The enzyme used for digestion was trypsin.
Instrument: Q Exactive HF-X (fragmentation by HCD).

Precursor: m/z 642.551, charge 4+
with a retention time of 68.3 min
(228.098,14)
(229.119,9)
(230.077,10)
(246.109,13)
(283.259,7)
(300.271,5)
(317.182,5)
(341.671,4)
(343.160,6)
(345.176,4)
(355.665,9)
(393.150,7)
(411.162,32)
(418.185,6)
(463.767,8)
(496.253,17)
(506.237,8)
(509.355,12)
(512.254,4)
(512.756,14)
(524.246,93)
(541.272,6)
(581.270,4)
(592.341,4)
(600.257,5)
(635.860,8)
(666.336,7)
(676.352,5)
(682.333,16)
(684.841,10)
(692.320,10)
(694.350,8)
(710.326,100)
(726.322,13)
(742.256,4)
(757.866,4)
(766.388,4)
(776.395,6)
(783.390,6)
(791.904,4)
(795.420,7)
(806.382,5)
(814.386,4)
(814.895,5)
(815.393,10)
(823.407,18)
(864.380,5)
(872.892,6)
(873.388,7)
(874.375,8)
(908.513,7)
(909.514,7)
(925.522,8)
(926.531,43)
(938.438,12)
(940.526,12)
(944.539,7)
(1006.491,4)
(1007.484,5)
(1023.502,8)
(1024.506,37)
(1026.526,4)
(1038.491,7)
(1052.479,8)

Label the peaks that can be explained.
228.098 → internal SSA-H2O
229.119 → internal DL
230.077 → internal DN
246.109 → internal SSA
283.259 → y2
343.160 → internal IDN
345.176 → internal SSAV
355.665 → b6++
393.150 → b4-H2O
411.162 → b4
463.767 → y8-H3PO4++
496.253 → a5
506.237 → b5-H2O
509.355 → y4
512.756 → y8++
524.246 → b5
592.341 → y11-H3PO4++
600.257 → b10++
635.860 → y12-H3PO4++
676.352 → y5
682.333 → a6
684.841 → y12++
692.320 → b6-H2O
710.326 → b6
742.256 → internal PNHS(ph)PE
766.388 → y14-H3PO4++
795.420 → a7
806.382 → y14-H2O++
823.407 → b7
864.380 → y15-NH3++
872.892 → y15++
873.388 → y15++ 13C
926.531 → y8-H3PO4
938.438 → b8
1006.491 → y8-H2O
1007.484 → y8-NH3
1024.506 → y8
1052.479 → b9

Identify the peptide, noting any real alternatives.
HGTDLWIDNM(ox)SSAVPNHS(ph)PEK(+4)K(+4) [0.99]

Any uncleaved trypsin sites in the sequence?
Zero missed sites.